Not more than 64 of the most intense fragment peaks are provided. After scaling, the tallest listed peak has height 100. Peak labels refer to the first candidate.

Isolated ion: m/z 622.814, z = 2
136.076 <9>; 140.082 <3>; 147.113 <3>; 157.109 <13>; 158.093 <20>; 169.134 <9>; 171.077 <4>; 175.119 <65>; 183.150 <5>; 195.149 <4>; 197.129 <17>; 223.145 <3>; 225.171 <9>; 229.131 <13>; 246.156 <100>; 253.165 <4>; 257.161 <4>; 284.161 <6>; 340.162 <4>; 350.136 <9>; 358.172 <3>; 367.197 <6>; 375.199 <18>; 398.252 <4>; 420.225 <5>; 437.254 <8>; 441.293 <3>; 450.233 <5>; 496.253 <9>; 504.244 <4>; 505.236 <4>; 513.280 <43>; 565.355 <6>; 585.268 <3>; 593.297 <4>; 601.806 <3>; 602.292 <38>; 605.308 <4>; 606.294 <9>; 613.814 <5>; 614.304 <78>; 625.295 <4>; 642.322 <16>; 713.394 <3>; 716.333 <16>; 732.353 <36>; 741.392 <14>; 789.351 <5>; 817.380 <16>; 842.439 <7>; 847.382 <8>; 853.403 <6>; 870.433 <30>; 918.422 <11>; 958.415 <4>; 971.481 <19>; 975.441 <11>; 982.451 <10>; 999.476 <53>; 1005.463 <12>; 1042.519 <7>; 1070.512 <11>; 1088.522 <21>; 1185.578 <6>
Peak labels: 246.156 -> y2, 614.304 -> precursor-NH3²⁺, 175.119 -> y1, 999.476 -> b8, 513.280 -> b4, 732.353 -> y6, 870.433 -> b7, 1088.522 -> y9, 158.093 -> y1-NH3, 971.481 -> a8, 375.199 -> y3, 642.322 -> b5, 741.392 -> b6, 229.131 -> y2-NH3, 157.109 -> y1-H2O, 1070.512 -> b9, 975.441 -> y8, 982.451 -> b8-NH3, 496.253 -> b4-NH3, 847.382 -> y7, 842.439 -> a7, 1042.519 -> a9, 853.403 -> b7-NH3, 613.814 -> precursor-H2O²⁺, 625.295 -> b5-NH3, 398.252 -> b3, 504.244 -> y4, 958.415 -> y8-NH3, 253.165 -> b2-NH3, 713.394 -> a6, 358.172 -> y3-NH3
Candidates:
1. RLQDEVEEAR, very strong, 99%
PTMs: none; Theoretical neutral mass: 1243.6157 Da; Explained intensity: 72%; Cleavages seen: 9 of 9; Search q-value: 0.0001; Observed mass: 1243.613 Da

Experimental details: Sample source (organism): Bombyx mori. Recorded for this sample: material: whole animal; time: egg, freshly laid (white); stage: egg. The enzyme used for digestion was trypsin. Note that the data were acquired on Orbitrap Exploris 480 with HCD fragmentation.